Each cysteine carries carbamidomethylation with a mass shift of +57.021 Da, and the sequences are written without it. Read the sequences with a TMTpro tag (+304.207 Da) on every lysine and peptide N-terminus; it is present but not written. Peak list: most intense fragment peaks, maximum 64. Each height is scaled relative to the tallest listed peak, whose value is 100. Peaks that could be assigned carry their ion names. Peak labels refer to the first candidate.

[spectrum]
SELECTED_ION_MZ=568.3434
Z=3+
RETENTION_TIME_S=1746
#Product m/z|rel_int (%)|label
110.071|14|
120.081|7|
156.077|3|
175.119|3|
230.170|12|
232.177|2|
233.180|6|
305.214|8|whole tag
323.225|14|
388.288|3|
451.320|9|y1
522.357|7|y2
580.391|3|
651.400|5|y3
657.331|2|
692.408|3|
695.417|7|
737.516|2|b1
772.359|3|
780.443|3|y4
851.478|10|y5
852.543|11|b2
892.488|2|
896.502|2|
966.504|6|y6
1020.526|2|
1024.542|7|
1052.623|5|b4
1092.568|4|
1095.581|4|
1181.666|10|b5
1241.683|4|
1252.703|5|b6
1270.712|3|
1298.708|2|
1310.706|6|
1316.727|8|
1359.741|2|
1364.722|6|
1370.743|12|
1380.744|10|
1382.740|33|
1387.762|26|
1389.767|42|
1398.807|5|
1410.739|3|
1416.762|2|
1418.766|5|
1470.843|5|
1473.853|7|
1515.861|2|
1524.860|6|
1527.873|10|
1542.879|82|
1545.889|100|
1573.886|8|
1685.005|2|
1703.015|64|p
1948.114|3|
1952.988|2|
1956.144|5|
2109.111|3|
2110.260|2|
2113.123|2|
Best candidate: KDAEEAK
Match confidence: 0.90
Other possibilities: none
Theoretical neutral mass: 1702.0083 Da | Cleavages seen: 6 of 6 | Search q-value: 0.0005 | Measured neutral mass: 1702.008 Da

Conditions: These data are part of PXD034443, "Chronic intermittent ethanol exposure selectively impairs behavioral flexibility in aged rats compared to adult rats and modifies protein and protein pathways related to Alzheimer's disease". Sample from Rattus norvegicus. The sample: material: hippocampus; time: aged (70 weeks old at start); tmt mix: ethanol gavage and water gavage rats; fraction: 1. The digesting enzyme was trypsin. The instrument used was Q Exactive HF.